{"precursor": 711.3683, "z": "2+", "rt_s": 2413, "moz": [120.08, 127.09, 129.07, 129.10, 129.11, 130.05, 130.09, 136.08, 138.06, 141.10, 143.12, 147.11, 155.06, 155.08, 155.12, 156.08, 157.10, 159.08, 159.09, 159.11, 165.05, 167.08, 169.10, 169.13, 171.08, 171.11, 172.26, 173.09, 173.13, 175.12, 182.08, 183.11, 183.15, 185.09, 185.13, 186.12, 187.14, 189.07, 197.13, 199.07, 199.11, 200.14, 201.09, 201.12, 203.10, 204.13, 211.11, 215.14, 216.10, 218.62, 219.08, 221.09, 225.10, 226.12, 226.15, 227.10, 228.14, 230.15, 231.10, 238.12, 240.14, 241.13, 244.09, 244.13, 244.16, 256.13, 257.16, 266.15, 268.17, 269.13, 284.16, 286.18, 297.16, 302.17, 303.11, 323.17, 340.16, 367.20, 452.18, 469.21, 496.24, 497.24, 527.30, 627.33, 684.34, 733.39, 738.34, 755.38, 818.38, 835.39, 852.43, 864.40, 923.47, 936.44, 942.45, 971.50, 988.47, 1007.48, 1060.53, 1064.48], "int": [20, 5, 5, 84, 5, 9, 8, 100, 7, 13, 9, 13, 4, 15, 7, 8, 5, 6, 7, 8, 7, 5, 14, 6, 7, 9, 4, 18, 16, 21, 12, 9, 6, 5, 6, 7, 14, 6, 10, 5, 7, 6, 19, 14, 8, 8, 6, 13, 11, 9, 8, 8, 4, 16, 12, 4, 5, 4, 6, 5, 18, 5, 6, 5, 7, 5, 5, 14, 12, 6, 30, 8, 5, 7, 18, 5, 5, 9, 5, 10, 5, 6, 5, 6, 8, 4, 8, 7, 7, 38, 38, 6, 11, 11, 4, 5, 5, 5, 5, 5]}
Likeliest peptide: LSTLATPGNAEYGK
Estimated probability: 0.99
Other contenders: none found
PTMs: none
Error: +1.6 ppm
Share of listed intensity explained: 37%
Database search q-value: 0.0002
Protein: tripeptidyl-peptidase II (CNMCM8927_007026, A0AAN5YP51)
Location: 63-76
Observed mass: 1420.722 Da
Interpreted peaks: y1 147.11, y2 204.13, y3 367.20, y4 496.24, y7 738.34, y8 835.39, y9 936.44, y10 1007.48, b2 201.12, b3 302.17, y1-H2O 129.10, y1-NH3 130.09, y2-H2O 186.12, b2-H2O 183.11, b3-H2O 284.16, a2 173.13, internal-TLA-H2O 268.17, internal-TLA 286.18, internal-PGNA 340.16, Imm-Y 136.08
Likely also present: MGNLSLNESQHAPAGPPSNGR, 3+, precursor 712.01. Ions: y1 175.12, b2 189.07, b3 303.11, y7 684.34, y8 755.38, y9 852.43, y10 923.47, y11 1060.53

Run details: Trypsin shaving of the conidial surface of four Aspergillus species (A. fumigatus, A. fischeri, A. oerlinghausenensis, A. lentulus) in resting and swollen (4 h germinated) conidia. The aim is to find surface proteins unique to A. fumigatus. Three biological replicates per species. Experimental condition: material: conidial surface peptides (trypsin shaving); medium: potato dextrose agar. Protease: trypsin. Acquisition was done on Q Exactive HF.